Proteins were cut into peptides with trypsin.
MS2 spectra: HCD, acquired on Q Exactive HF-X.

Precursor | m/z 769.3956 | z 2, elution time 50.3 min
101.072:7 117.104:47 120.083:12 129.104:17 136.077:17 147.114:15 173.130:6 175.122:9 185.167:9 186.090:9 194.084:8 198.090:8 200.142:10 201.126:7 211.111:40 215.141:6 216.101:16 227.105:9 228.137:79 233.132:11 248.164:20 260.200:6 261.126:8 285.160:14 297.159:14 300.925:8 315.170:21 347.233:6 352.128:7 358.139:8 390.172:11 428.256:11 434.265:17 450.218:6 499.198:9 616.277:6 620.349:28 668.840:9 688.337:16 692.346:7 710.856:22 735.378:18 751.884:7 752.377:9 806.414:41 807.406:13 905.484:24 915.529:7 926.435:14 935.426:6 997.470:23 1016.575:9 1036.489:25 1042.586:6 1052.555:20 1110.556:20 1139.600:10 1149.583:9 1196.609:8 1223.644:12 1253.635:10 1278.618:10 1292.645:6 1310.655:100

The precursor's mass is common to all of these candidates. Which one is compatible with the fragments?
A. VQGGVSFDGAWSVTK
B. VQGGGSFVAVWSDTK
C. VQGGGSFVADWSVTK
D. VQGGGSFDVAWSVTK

VQGGGSFVADWSVTK, listed as C. Matched ions (b and y): 10 for A, 12 for B, 14 for C and 12 for D.

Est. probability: 99%
Fragment ions: Q immonium (101.07), F immonium (120.08), y1-H2O (129.10), y1 (147.11), internal VT-CO (173.13), internal QG (186.09), a2 (200.14), internal VT (201.13), b2-NH3 (211.11), b2 (228.14), y2 (248.16), b3 (285.16), y3 (347.23), y4 (434.27), b7-NH3 (616.28), y5 (620.35), y14-H2O^2 (710.86), y6 (735.38), y7 (806.41), y8 (905.48), y9 (1052.56), y11 (1196.61), y12 (1253.64), y13-H2O (1292.65), y13 (1310.66)